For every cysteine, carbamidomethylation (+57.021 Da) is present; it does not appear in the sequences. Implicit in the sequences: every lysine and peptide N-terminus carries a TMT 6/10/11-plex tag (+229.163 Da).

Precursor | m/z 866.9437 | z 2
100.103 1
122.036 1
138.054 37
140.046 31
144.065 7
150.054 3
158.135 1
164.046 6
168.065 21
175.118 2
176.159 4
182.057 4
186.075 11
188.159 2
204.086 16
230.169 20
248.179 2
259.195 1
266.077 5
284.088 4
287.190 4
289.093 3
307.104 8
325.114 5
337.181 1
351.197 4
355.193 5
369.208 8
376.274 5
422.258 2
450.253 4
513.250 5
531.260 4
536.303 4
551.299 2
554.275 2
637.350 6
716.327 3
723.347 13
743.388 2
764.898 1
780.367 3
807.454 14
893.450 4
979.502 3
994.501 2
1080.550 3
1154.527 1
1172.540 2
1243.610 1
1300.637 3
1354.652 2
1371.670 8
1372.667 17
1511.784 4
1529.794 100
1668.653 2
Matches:
#1 GYTGDGITCK with O-linked sugar of composition HexNAc1 (+203.079 Da) (unlocalised), probability 0.90
Explained peaks: ox HexNAc fragment (138.054) | ox HexNAc fragment (144.065) | ox HexNAc-2H2O (168.065) | ox HexNAc-H2O (186.075) | ox HexNAc (204.086) | cleaved tag (230.169) | a1 (259.195) | b1 (287.190) | y1 (376.274) | a2 (422.258) | b2 (450.253) | y2 (536.303) | b3 (551.299) | y3 (637.350) | b5 (723.347) | b6 (780.367) | y5 (807.454) | b7 (893.450) | y7 (979.502) | b8 (994.501) | y8 (1080.550) | b9 (1154.527) | y9 (1243.610) | Y0 (1529.794)

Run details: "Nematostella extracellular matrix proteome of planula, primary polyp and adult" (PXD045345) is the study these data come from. The origin of the sample is Nematostella vectensis. The sample: material: decellularized mesoglea (extracellular matrix). The digest was prepared with trypsin. The peptides were measured on Q Exactive.